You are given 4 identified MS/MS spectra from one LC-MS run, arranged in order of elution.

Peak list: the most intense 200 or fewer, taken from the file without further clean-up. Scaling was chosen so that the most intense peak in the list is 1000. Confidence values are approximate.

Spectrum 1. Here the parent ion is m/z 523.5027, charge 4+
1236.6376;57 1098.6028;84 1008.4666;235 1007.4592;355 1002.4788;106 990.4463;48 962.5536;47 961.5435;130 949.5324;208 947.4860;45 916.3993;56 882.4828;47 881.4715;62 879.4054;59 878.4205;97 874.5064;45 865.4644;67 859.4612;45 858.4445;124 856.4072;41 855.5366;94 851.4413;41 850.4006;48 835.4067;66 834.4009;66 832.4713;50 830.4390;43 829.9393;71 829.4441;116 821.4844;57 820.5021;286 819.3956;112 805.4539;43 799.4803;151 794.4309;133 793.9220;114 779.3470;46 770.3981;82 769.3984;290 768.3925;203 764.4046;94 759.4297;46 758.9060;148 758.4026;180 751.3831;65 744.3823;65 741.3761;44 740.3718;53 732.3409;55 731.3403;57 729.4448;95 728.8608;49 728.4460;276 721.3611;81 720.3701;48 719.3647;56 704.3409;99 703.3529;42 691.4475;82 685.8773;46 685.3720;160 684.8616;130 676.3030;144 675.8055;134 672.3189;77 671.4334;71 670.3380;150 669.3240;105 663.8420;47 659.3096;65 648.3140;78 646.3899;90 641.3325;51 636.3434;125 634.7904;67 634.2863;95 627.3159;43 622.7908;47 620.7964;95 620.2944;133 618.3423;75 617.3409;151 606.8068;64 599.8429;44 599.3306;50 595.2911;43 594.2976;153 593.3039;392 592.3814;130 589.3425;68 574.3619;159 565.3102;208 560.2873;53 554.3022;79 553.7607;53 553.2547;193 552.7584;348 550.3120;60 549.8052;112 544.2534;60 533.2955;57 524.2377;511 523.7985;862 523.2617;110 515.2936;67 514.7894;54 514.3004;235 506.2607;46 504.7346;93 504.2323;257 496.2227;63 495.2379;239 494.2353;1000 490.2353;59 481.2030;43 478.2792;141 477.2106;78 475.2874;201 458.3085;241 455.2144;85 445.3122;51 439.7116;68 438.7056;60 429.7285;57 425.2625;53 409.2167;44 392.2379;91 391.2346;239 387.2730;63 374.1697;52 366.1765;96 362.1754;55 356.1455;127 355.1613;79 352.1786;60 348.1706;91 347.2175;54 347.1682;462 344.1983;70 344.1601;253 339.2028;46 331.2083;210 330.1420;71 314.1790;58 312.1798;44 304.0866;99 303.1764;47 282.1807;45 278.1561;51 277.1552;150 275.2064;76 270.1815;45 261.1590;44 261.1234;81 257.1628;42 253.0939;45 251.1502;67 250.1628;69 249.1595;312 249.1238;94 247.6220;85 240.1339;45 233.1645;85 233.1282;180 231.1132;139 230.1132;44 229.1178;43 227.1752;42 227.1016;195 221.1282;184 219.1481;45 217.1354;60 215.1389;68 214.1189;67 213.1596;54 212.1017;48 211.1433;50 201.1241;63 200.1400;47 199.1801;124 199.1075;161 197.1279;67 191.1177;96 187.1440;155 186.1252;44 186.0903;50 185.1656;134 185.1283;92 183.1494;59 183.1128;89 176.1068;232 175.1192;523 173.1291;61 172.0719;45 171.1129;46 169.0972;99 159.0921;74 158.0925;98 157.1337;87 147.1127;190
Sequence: LDHDLHFEPYTQVFGDR picked at isotope +2
Estimated confidence: almost certain
Peak labels:
158.0925: y1-NH3
175.1192: y1
201.1241: a2
229.1178: b2
247.6220: y4²⁺
330.1420: y3-NH3
347.1682: y3
348.1706: y3+i
352.1786: y6-H2O²⁺
366.1765: b3
374.1697: internal FEP
439.7116: b7²⁺
477.2106: y4-NH3
481.2030: b4
494.2353: y4
495.2379: y4+i
504.2323: b8²⁺
504.7346: b8²⁺+i
552.7584: b9²⁺
553.2547: b9²⁺+i
553.7607: b9²⁺+2i
593.3039: y5
634.2863: b10²⁺
634.7904: b10²⁺+i
659.3096: y16³⁺
675.8055: b11-H2O²⁺
676.3030: b11-H2O²⁺+i
703.3529: y6-H2O
704.3409: y6-NH3
721.3611: y6
731.3403: b6
732.3409: b6+i
878.4205: b7
1007.4592: b8
1008.4666: b8+i

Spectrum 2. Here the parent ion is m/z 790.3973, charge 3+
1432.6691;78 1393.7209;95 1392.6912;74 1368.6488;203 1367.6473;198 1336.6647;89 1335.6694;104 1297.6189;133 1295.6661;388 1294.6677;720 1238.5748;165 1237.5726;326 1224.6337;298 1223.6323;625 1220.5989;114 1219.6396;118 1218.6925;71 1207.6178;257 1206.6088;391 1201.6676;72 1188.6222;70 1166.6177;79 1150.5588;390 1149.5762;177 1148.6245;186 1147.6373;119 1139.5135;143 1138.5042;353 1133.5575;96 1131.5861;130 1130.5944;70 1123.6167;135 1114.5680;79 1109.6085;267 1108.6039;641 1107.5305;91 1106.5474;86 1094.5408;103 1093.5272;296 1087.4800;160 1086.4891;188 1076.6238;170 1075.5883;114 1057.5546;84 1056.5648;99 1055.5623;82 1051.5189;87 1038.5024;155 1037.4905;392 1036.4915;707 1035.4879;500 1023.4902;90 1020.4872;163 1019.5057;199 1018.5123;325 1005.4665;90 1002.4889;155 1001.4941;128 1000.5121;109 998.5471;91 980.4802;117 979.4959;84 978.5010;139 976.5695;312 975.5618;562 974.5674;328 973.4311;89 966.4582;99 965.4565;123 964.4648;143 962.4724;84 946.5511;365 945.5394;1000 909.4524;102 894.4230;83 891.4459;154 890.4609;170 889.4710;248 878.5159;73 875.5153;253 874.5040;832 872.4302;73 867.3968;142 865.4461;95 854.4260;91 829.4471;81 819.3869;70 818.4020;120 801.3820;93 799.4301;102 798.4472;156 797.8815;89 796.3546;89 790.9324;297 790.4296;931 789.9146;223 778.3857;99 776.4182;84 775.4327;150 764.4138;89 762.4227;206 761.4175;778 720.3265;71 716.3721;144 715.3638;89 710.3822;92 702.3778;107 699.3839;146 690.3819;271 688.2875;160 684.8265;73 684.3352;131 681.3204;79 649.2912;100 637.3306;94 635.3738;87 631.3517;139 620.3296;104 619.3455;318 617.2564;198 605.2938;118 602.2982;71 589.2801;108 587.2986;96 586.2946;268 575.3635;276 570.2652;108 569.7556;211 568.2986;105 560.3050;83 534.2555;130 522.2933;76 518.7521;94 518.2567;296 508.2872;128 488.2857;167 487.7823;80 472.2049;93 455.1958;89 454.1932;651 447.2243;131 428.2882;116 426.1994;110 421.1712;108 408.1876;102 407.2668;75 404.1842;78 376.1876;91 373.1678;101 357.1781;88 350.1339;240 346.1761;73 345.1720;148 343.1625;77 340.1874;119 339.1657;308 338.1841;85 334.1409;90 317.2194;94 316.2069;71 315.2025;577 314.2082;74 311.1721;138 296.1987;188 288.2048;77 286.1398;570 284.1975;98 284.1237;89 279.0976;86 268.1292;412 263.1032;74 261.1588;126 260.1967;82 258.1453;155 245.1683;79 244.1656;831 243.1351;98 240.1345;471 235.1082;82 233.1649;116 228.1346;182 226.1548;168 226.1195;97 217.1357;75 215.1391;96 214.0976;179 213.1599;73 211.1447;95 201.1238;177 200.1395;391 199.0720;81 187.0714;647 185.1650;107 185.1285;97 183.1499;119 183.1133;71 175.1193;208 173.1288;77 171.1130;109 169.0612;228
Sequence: FGEAKDLFDDVIENGVTSNGLK picked at isotope +1
Estimated confidence: highly likely
Peak labels:
260.1967: y2
317.2194: y3
334.1409: b3
569.7556: b10²⁺
619.3455: y6
775.4327: y8
889.4710: y9
909.4524: y17-H2O²⁺
1000.5121: y10-H2O
1001.4941: y10-NH3
1002.4889: y10-NH3+i
1005.4665: b9-H2O
1018.5123: y10
1023.4902: b9
1114.5680: y11-NH3
1131.5861: y11
1138.5042: b10
1139.5135: b10+i
1237.5726: b11
1238.5748: b11+i

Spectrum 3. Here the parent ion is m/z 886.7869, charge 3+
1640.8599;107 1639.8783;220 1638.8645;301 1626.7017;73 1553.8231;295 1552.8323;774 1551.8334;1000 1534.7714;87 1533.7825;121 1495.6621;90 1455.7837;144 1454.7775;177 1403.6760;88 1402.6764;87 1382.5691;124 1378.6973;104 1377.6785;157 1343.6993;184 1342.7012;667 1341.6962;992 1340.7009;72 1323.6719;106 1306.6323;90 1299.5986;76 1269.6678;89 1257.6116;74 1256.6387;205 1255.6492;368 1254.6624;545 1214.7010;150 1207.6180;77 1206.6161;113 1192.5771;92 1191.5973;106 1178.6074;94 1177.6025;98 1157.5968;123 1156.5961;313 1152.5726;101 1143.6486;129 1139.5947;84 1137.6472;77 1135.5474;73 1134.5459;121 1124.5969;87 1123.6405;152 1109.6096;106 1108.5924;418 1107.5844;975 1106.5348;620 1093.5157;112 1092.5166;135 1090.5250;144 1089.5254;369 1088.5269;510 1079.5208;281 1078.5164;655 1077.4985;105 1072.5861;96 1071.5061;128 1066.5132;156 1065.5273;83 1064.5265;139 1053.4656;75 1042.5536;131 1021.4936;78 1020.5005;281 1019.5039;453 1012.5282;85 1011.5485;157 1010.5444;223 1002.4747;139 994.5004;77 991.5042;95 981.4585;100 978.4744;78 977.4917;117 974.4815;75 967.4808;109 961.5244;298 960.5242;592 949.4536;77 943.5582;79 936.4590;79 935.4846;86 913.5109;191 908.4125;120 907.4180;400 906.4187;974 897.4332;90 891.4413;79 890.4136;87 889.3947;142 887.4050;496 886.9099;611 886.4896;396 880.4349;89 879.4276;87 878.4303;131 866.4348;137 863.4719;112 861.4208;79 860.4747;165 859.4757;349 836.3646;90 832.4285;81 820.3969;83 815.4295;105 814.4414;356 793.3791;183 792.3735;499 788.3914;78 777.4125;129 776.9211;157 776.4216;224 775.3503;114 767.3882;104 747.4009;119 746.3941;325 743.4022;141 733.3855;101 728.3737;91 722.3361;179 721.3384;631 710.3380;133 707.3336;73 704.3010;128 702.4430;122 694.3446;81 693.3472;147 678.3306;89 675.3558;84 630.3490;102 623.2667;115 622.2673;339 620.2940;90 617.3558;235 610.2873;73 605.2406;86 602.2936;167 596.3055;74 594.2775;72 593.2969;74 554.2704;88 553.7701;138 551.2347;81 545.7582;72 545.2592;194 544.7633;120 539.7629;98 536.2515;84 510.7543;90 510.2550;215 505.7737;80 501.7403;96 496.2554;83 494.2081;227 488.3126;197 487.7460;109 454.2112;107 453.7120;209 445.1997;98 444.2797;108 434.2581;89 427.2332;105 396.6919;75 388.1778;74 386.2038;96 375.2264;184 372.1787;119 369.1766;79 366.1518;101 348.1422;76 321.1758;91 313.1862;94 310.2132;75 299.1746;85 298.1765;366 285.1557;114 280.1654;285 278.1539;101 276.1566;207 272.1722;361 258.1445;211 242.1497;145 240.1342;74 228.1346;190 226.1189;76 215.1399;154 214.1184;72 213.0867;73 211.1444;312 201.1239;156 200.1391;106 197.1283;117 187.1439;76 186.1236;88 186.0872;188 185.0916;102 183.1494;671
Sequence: NNHQGAVANISPISFFTLEELVEK picked at isotope +1
Estimated confidence: almost certain
Peak labels:
183.1494: internal PI-CO
185.0916: internal SP
186.0872: internal QG
187.1439: internal TL-CO
197.1283: internal TL-H2O
200.1391: internal NI-CO
201.1239: internal IS
211.1444: internal PI
215.1399: internal TL
228.1346: internal NI
242.1497: internal AVA
258.1445: y2-H2O
276.1566: y2
280.1654: internal ISP-H2O
285.1557: internal VAN
298.1765: internal ISP
348.1422: b3-H2O
366.1518: b3
372.1787: internal LEE
375.2264: y3
386.2038: internal ANIS
388.1778: b8-NH3²⁺
396.6919: b8²⁺
445.1997: b9-NH3²⁺
453.7120: b9²⁺
454.2112: b9²⁺+i
488.3126: y4
494.2081: b4
501.7403: b10-NH3²⁺
510.2550: b10²⁺
510.7543: b10²⁺+i
544.7633: b11-H2O²⁺
545.2592: b11-NH3²⁺
545.7582: b11-NH3²⁺+i
551.2347: b5
553.7701: b11²⁺
554.2704: b11²⁺+i
593.2969: b12-H2O²⁺
594.2775: a6
602.2936: b12²⁺
605.2406: b6-NH3
617.3558: y5
622.2673: b6
623.2667: b6+i
693.3472: b14-H2O²⁺
721.3384: b7
722.3361: b7+i
746.3941: y6
747.4009: y6+i
775.3503: b8-NH3
776.4216: y13²⁺
776.9211: y13²⁺+i
792.3735: b8
793.3791: b8+i
859.4757: y7
860.4747: y7+i
889.3947: b9-NH3
891.4413: b17-NH3²⁺
906.4187: b9
907.4180: b9+i
960.5242: y8
961.5244: y8+i
991.5042: a10
1002.4747: b10-NH3
1019.5039: b10
1020.5005: b10+i
1088.5269: b11-H2O
1089.5254: b11-H2O+i
1090.5250: b11-H2O+2i
1106.5348: b11
1107.5844: y9
1108.5924: y9+i
1191.5973: b22²⁺
1206.6161: y22-NH3²⁺
1254.6624: y10
1323.6719: y11-H2O
1341.6962: y11
1342.7012: y11+i
1343.6993: y11+2i
1454.7775: y12
1455.7837: y12+i
1551.8334: y13
1552.8323: y13+i
1553.8231: y13+2i
1638.8645: y14
1639.8783: y14+i

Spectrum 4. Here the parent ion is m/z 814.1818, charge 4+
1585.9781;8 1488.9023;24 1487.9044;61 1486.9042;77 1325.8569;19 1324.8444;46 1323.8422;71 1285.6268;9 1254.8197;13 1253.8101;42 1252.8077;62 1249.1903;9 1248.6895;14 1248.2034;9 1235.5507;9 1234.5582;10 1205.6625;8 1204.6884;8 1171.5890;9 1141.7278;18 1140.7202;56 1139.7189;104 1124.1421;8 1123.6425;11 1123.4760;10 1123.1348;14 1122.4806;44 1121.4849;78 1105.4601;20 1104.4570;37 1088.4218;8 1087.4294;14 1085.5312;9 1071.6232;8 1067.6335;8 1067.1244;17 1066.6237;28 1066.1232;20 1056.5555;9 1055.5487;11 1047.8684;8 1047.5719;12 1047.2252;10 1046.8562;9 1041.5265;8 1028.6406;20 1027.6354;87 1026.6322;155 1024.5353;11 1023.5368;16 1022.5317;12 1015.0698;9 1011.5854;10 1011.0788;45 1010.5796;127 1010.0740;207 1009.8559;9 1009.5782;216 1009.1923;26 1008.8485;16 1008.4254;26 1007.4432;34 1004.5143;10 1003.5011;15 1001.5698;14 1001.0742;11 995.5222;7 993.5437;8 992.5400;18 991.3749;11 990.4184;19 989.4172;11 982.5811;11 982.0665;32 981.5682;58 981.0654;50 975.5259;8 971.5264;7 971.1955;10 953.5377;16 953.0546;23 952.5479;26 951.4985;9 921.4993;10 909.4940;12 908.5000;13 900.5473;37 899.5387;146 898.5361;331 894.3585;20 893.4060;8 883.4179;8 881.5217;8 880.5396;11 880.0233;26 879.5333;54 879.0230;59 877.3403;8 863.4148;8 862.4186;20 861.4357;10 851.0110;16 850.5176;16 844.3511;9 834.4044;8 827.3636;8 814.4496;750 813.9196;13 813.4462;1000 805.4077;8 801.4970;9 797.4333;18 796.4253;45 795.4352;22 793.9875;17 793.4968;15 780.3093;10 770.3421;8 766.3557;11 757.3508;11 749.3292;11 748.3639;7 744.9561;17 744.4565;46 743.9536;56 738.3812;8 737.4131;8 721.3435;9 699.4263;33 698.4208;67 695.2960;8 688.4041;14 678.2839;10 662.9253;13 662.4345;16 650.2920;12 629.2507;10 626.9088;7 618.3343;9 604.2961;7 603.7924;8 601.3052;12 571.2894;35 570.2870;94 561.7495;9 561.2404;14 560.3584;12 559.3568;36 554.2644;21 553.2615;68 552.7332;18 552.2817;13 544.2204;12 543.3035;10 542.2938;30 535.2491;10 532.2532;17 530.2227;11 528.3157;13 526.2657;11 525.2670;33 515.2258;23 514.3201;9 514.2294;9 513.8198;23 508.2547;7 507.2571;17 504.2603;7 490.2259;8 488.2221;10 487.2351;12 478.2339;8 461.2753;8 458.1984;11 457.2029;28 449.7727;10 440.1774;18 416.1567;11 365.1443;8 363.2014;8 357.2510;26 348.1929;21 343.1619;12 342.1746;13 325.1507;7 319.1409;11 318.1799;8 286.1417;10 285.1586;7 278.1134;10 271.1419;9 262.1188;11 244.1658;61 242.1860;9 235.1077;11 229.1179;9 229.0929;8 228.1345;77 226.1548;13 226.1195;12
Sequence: LNNGDDKSYNIGGFGNVYALIKPLEGLTLR picked at isotope +2
Estimated confidence: almost certain
Peak labels:
226.1548: internal KP
228.1345: b2
229.0929: internal NN
235.1077: internal YA
242.1860: internal IK
262.1188: internal GGF
271.1419: internal GNV
278.1134: internal YN
285.1586: internal NIG
319.1409: internal FGN
325.1507: b3-NH3
342.1746: b3
348.1929: internal YAL
365.1443: internal SYN
449.7727: y8²⁺
461.2753: internal YALI
478.2339: internal SYNI
513.8198: y9²⁺
514.2294: b5
514.3201: y9²⁺+i
552.7332: b10-NH3²⁺
559.3568: y5
560.3584: y5+i
561.2404: b10²⁺
626.9088: y11²⁺
629.2507: b6
662.4345: y12²⁺
688.4041: y6
743.9536: y13²⁺
744.4565: y13²⁺+i
744.9561: y13²⁺+2i
757.3508: b7
793.4968: y14²⁺
801.4970: y7
827.3636: b8-NH3
850.5176: y15²⁺
879.0230: y16²⁺
881.5217: y8-NH3
883.4179: b17²⁺
898.5361: y8
899.5387: y8+i
900.5473: y8+2i
952.5479: y17²⁺
953.0546: y17²⁺+i
981.0654: y18²⁺
981.5682: y18²⁺+i
982.0665: y18²⁺+2i
989.4172: b9-H2O
990.4184: b9-NH3
1001.0742: y19-NH3²⁺
1001.5698: y19-NH3²⁺+i
1007.4432: b9
1008.8485: y28³⁺
1009.5782: y19²⁺
1010.0740: y19²⁺+i
1010.5796: y19²⁺+2i
1011.0788: y19²⁺+3i
1026.6322: y9
1027.6354: y9+i
1028.6406: y9+2i
1066.1232: y20²⁺
1066.6237: y20²⁺+i
1067.1244: y20²⁺+2i
1067.6335: y20²⁺+3i
1104.4570: b10-NH3
1105.4601: b10-NH3+i
1121.4849: b10
1122.4806: b10+i
1123.1348: y21²⁺
1123.4760: b10+2i
1123.6425: y21²⁺+i
1124.1421: y21²⁺+2i
1139.7189: y10
1140.7202: y10+i
1141.7278: y10+2i
1204.6884: y22²⁺
1234.5582: b11
1248.2034: y23²⁺
1252.8077: y11
1253.8101: y11+i
1254.8197: y11+2i
1323.8422: y12
1324.8444: y12+i
1325.8569: y12+2i
1486.9042: y13
1487.9044: y13+i
1488.9023: y13+2i
1585.9781: y14

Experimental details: Species sampled: Maribacter sp. MAR_2009_72. The sample: strain: MAR_2009_72 (DSM 29384); material: cells; medium: HaHa_100V with 0.3 g/L casamino acids; treatment: galactose; dose: 2 g/L; time: harvest at OD600 0.25. The proteins had been digested by trypsin. Instrument = Q Exactive HF; fragmentation = HCD.